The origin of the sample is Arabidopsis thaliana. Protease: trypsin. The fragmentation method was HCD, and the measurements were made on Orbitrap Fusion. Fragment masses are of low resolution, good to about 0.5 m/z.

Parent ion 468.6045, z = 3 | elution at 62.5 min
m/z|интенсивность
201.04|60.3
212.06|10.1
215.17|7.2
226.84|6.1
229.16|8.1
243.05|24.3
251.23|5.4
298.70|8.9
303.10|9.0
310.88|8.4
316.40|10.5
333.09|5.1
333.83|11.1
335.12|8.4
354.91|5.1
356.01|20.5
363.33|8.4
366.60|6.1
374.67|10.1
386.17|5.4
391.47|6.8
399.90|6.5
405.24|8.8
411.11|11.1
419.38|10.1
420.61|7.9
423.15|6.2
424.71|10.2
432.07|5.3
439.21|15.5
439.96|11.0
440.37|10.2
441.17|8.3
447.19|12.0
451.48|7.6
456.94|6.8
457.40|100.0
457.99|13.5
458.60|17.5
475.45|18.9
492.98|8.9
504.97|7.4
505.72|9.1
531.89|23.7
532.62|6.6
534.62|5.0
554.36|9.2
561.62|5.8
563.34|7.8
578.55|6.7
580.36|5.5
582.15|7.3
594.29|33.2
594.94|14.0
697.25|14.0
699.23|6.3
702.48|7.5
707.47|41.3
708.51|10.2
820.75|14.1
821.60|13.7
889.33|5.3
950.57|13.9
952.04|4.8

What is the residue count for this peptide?
12 residues.

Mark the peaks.
303.10 y2, 457.40 y4, 594.29 y5, 707.47 y6, 411.11 y7 2+, 475.45 y8 2+, 531.89 y9 2+, 229.16 b2, 439.21 y4-H2O, 201.04 a2, 708.51 y6 iso1

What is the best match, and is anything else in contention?
  EVLLELLHPGQR	99%

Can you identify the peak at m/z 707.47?
Ion y6 is the peak at m/z 707.47: the last 6 residues (LHPGQR), charge 1+.

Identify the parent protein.
GTP-binding protein OBGC, chloroplastic (OBGL, Q8L7L0), residues 322 to 333; number of other genes with the same peptide: 1.

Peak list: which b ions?
b2.

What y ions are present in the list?
y2, y4, y5, y6, y7, y8 and y9.